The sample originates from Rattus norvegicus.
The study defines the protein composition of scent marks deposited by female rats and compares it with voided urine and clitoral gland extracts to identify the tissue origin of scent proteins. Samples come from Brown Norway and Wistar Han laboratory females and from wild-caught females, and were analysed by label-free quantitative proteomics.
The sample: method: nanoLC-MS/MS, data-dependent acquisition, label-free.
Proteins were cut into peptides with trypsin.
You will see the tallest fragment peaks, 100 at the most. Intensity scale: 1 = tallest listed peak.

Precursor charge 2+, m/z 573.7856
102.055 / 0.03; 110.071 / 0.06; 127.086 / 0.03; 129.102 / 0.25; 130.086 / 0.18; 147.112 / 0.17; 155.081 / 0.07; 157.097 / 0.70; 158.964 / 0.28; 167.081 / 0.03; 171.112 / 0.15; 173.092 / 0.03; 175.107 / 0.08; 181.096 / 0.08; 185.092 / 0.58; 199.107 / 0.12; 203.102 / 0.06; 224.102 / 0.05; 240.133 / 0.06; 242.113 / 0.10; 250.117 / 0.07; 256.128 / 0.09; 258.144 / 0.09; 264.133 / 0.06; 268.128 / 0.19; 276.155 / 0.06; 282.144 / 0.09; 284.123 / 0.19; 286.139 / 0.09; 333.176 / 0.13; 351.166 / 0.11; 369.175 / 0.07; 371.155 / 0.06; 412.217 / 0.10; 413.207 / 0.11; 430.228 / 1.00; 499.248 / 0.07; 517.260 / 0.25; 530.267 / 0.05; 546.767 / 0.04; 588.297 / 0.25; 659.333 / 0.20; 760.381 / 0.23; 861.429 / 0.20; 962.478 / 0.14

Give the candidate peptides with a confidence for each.
SPTTTAASPGEK
Confidence: very high

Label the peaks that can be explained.
147.112 y1 | 276.155 y2 | 333.176 y3 | 430.228 y4 | 517.260 y5 | 588.297 y6 | 659.333 y7 | 760.381 y8 | 861.429 y9 | 962.478 y10 | 530.267 y11++ | 185.092 b2 | 286.139 b3 | 129.102 y1-H2O | 130.086 y1-NH3 | 412.217 y4-H2O | 499.248 y5-H2O | 167.081 b2-H2O | 268.128 b3-H2O | 369.175 b4-H2O | 157.097 a2 | 258.144 a3 | 127.086 int. PG-CO | 155.081 int. PG | 171.112 int. PT-CO | 173.092 int. TA | 175.107 int. TT-CO | 181.096 int. PT-H2O | 199.107 int. PT | 203.102 int. TT | 224.102 int. SPG-H2O | 242.113 int. SPG | 256.128 int. ASP | 284.123 int. PGE | 371.155 int. SPGE | 102.055 Imm-E